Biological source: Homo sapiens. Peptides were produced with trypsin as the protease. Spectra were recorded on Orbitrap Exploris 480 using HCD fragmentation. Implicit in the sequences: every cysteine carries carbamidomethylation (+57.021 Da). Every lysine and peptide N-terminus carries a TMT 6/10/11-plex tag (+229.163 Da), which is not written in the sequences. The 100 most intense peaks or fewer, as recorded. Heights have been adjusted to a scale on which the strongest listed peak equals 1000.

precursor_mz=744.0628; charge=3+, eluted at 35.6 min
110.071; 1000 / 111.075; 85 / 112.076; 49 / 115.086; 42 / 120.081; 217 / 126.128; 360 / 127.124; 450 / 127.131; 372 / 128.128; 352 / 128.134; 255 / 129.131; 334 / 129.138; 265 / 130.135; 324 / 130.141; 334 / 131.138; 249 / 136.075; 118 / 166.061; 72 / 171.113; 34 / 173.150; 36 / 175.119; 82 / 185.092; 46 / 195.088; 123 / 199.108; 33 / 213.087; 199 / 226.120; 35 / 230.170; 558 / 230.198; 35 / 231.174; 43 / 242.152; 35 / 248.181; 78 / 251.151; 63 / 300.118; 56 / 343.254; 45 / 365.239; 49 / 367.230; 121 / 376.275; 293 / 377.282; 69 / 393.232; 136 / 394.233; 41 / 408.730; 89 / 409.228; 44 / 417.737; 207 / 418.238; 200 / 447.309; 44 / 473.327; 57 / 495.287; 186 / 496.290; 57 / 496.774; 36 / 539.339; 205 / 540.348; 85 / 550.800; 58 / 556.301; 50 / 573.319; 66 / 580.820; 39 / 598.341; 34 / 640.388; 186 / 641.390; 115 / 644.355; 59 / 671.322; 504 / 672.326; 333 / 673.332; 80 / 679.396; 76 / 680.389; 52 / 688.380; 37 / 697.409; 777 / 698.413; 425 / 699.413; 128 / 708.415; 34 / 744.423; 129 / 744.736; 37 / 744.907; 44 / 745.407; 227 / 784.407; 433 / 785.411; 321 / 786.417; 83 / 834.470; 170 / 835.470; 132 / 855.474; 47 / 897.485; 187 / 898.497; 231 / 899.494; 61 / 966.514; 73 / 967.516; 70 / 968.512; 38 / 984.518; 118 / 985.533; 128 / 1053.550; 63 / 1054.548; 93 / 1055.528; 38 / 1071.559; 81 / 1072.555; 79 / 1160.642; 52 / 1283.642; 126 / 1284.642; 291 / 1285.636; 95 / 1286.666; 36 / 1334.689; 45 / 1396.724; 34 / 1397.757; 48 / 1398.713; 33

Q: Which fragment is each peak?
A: 110.07 [Imm-H], 111.08 [Imm-H isotope], 126.13 [tag reporter], 127.12 [tag reporter], 127.13 [tag reporter], 128.13 [tag reporter], 128.13 [tag reporter], 129.13 [tag reporter], 129.14 [tag reporter], 130.14 [tag reporter], 130.14 [tag reporter], 131.14 [tag reporter], 136.08 [Imm-Y], 185.09 [internal-SP], 195.09 [internal-HG], 213.09 [internal-PD], 230.17 [cleaved tag], 231.17 [cleaved tag isotope], 251.15 [internal-IH], 300.12 [internal-SPD], 365.24 [a1], 376.28 [y1], 377.28 [y1 isotope], 393.23 [b1], 394.23 [b1 isotope], 408.73 [y5-H2O 2+], 409.23 [y5-H2O 2+ isotope], 417.74 [y5 2+], 418.24 [y5 2+ isotope], 539.34 [y2], 556.30 [b2], 640.39 [y3], 641.39 [y3 isotope], 671.32 [b3], 672.33 [b3 isotope], 673.33 [b3 2nd isotope], 679.40 [y4-H2O], 680.39 [y4-NH3], 697.41 [y4], 698.41 [y4 isotope], 699.41 [y4 2nd isotope], 784.41 [b4], 785.41 [b4 isotope], 786.42 [b4 2nd isotope], 834.47 [y5], 835.47 [y5 isotope], 897.49 [b5], 966.51 [b6-H2O], 967.52 [b6-H2O isotope], 968.51 [b6-H2O 2nd isotope], 984.52 [b6], 1053.55 [b7-H2O], 1071.56 [b7], 1072.56 [b7 isotope], 1283.64 [b9], 1396.72 [b10]

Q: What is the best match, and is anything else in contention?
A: YYDLISSPDIHGTYK
P(correct): 99%
Also possible: none

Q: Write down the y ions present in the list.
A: y1, y2, y3, y4 and y5.

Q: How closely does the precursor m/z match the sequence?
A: Calc. m/z 744.0647, error -2.6 ppm.